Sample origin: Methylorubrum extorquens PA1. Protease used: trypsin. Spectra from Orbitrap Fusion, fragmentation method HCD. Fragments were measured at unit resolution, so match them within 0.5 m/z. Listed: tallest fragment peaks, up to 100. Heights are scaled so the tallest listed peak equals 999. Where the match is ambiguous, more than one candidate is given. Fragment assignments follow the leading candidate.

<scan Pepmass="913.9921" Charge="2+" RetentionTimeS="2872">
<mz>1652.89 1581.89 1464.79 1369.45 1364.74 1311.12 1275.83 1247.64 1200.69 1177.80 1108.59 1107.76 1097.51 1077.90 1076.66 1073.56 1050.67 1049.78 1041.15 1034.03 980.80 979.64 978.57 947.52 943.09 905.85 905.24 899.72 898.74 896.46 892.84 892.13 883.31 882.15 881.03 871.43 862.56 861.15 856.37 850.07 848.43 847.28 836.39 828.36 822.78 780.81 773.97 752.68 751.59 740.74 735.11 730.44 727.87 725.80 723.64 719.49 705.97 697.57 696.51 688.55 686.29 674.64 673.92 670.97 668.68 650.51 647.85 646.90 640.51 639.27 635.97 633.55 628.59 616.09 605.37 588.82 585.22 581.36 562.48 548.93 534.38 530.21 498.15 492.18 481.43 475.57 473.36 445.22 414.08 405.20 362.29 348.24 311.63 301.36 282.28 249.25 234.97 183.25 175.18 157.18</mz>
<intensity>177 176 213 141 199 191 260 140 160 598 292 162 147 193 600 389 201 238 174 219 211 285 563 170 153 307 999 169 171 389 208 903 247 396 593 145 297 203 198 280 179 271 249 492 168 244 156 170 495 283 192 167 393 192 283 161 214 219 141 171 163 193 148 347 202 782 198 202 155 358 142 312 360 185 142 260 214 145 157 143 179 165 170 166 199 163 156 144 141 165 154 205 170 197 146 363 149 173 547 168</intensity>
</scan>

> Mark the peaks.
175.18 y_1; 650.51 y_6; 751.59 y_7; 1108.59 y_10; 719.49 b_7; 947.52 b_9; 1076.66 b_10; 1177.80 b_11; 1581.89 b_15; 1652.89 b_16; 157.18 y_1-H2O; 862.56 y_8-H2O; 301.36 a_4; 905.24 precursor-H2O++; 752.68 y_7 iso1

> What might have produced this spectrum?
ASGIAYRVEETPPPIAR
Confidence in the match: almost certain